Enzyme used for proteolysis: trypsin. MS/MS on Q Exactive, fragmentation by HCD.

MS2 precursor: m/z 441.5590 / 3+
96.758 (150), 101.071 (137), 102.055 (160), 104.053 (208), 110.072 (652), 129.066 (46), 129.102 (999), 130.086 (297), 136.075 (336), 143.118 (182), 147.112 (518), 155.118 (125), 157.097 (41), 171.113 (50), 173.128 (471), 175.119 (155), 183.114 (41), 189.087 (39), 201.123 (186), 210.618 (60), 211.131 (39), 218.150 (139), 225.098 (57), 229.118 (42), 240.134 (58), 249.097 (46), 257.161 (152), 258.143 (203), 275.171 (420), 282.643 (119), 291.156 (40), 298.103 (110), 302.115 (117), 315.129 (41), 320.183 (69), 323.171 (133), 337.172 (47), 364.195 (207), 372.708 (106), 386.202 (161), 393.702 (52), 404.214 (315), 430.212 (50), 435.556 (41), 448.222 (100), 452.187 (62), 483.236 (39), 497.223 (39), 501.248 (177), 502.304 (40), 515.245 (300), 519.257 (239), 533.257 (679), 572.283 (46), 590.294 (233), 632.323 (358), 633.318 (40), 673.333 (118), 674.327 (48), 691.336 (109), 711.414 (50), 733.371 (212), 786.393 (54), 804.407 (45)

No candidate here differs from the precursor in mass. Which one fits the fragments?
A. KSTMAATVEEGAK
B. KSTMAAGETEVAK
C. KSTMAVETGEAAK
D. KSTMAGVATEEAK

Answer: A
Compare the matched b and y ions: 12 for A, 7 for B, 5 for C and 5 for D.

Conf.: confident
Assigned peaks:
y1-H2O: 129.102
y5: 533.257
y1: 147.112
y3: 275.171
y6: 632.323
y4: 404.214
y5-H2O: 515.245
y1-NH3: 130.086
b5: 519.257
b6: 590.294
y7: 733.371
immonium M: 104.053
y3-NH3: 258.143
y2-NH3: 201.123
b5-H2O: 501.248
y4-H2O: 386.202
immonium E: 102.055
y3-H2O: 257.161
y2: 218.150
internal GA-CO: 101.071
b7-H2O: 673.333
b7: 691.336
b4: 448.222
y8-H2O: 786.393
y8-H2O²⁺: 393.702
b4-H2O: 430.212
b7-H2O²⁺: 337.172
internal GA: 129.066
b6-H2O: 572.283
y8: 804.407
internal VE: 229.118
prec-H2O³⁺: 435.556
internal ST: 189.087